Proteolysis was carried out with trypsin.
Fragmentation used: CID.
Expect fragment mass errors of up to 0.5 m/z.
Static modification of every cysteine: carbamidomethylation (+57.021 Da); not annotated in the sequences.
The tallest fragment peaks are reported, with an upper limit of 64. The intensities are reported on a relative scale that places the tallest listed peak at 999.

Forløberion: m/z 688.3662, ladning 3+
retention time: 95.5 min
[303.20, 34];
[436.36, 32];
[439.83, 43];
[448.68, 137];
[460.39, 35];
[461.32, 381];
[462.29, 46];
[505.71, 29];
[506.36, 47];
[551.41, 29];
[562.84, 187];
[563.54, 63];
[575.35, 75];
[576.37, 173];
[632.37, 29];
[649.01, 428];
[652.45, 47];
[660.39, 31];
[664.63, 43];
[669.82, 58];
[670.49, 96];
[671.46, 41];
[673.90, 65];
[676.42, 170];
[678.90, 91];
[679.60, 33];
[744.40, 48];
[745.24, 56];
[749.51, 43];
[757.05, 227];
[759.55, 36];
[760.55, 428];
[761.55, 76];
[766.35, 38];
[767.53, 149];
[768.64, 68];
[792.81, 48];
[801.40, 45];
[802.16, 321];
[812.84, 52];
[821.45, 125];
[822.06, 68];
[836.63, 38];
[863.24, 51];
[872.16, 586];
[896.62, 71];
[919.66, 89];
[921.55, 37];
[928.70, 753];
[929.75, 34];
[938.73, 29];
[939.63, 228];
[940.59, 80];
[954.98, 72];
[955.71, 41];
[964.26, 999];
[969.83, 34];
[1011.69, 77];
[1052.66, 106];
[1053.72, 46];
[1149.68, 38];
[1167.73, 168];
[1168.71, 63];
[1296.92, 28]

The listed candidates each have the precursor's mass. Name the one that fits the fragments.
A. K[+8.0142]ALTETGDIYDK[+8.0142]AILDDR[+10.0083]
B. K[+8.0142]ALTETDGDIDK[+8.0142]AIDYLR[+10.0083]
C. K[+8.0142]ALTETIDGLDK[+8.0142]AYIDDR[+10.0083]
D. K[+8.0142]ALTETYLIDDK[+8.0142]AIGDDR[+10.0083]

Answer: B, K[+8.0142]ALTETDGDIDK[+8.0142]AIDYLR[+10.0083]. The b and y ions that match come to 11 for A, 23 for B, 10 for C and 9 for D.

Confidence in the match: 99%
Peak identities:
y17^2	964.26
y16^2	928.70
y15^2	872.16
y6	760.55
y11^2	649.01
y3	461.32
b15^2	802.16
b9	939.63
y13^2	757.05
y9^2	562.84
y4	576.37
b11	1167.73
b7	767.53
y14^2	821.45
b10	1052.66
b13-H2O^2	678.90
y16-H2O^2	919.66
b9 iso1	940.59
y8	1011.69
y6 iso1	761.55
y7	896.62
b7 iso1	768.64
b11 iso1	1168.71
y8^2	506.36
y3 iso1	462.29
b10 iso1	1053.72
b7-H2O	749.51
b11-H2O	1149.68
b9-H2O	921.55
b5	551.41
y11	1296.92